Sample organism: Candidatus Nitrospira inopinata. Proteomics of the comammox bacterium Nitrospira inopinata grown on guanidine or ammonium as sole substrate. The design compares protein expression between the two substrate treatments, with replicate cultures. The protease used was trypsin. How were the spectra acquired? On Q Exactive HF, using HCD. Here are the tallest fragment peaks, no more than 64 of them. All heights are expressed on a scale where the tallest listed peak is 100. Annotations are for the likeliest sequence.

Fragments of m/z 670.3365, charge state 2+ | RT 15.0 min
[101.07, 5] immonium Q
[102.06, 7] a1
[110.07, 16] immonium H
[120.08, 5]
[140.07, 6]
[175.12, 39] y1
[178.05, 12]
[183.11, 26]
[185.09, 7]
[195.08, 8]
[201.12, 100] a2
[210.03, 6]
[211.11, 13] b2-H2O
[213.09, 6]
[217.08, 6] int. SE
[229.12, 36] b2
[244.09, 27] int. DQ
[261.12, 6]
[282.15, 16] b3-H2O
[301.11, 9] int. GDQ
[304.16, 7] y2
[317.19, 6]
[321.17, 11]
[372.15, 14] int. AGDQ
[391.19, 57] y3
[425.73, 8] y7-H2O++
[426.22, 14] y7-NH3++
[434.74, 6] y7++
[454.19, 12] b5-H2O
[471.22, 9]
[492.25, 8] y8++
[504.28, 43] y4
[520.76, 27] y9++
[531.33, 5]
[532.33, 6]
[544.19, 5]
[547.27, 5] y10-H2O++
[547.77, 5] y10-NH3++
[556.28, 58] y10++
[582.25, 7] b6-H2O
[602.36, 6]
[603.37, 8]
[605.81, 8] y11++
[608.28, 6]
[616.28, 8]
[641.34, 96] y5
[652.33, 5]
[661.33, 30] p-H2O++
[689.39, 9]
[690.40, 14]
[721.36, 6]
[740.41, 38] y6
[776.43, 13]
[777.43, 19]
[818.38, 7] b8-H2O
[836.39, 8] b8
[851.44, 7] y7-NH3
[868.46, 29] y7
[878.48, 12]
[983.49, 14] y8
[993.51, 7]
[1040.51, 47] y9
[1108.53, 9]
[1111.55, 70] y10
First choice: EVAGDQVHISER, high
Chemical formula: C55H90N18O21
Calculated monoisotopic mass: 1338.6528 Da
Precursor mass error: +4.2 ppm
Intensity explained: 79%
Backbone bonds with an ion: 11 of 11
Organism: Candidatus Nitrospira
Order not fixed by the main ion series: none